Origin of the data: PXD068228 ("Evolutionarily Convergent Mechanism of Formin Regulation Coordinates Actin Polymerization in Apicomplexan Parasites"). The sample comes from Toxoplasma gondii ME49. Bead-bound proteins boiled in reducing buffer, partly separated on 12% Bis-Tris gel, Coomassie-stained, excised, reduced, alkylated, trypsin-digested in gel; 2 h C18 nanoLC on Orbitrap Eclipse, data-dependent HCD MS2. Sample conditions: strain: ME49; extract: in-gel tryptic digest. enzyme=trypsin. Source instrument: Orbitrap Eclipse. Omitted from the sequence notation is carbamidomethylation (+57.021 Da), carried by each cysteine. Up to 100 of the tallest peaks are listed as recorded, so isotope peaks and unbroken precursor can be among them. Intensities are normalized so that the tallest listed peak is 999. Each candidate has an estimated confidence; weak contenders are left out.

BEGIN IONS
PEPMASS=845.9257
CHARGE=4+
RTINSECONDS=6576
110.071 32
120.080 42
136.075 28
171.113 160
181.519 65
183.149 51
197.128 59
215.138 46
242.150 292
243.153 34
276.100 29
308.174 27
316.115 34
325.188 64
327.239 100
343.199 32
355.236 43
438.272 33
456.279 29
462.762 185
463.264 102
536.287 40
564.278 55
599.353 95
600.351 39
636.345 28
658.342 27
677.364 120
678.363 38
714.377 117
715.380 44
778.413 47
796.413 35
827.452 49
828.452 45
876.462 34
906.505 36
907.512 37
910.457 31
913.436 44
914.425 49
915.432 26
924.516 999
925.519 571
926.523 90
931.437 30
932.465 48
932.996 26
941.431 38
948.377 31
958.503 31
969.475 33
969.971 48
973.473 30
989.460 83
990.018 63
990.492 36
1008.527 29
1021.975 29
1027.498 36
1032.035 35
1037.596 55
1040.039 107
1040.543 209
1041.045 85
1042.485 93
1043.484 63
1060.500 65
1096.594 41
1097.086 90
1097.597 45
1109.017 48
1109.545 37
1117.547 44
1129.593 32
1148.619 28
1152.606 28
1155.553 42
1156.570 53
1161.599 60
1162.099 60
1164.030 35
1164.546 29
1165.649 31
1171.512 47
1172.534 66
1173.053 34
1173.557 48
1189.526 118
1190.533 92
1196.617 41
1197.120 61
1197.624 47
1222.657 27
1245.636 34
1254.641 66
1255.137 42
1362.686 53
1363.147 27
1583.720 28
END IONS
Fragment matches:
599.35  y5
714.38  y6 +D
827.45  y7 +I
924.52  y8 +P
462.76  y8(2+)
1037.60  y9 +L
1165.65  y10 +Q
1040.04  y18(2+)
1096.59  y19(2+) +I
1196.62  y21(2+) +AE
171.11  b2 +LG
242.15  b3 +A
355.24  b4 +L
456.28  b5 +T
658.34  b7 +SD
989.46  b10 +SED
1189.53  b12 +AE
969.48  b19(2+)
1172.53  b22(2+) +MM(+15.99)Q
906.51  y8-H2O
1148.62  y10-NH3
1152.61  y20-NH3(2+)
1245.64  y22-NH3(2+)
438.27  b5-H2O
1042.49  b11-H2O
1171.51  b12-H2O
1164.03  b22-NH3(2+)
327.24  a4
197.13  int(LT-H2O)
215.14  int(LT)
276.10  int(M(+15.99)Q)
308.17  int(LGH)
316.12  int(EDA)
343.20  int(GALT)
564.28  int(PIDTH)
677.36  int(PIDTHL)
110.07  imm H
243.15  b3 iso1
463.26  y8(2+) iso1
600.35  y5 iso1
678.36  int(PIDTHL) iso1
715.38  y6 iso1
828.45  y7 iso1
907.51  y8-H2O iso1
925.52  y8 iso1
926.52  y8 iso2
969.97  b19(2+) iso1
1040.54  y18(2+) iso1
1041.05  y18(2+) iso2
1043.48  b11-H2O iso1
1190.53  b12 iso1
1197.12  y21(2+) iso1
1197.62  y21(2+) iso2
Proposed sequence: LGALTSDSEDAEITNLGHLMM(+15.99)QLPIDTHLTK, weak / LGALTSDSEDAEITNLGHLM(+15.99)MQLPIDTHLTK, weak
From protein: Helicase associated domain (Ha2) protein (TGME49_318440, A0A125YMN8)
Measured neutral mass: 3379.674 Da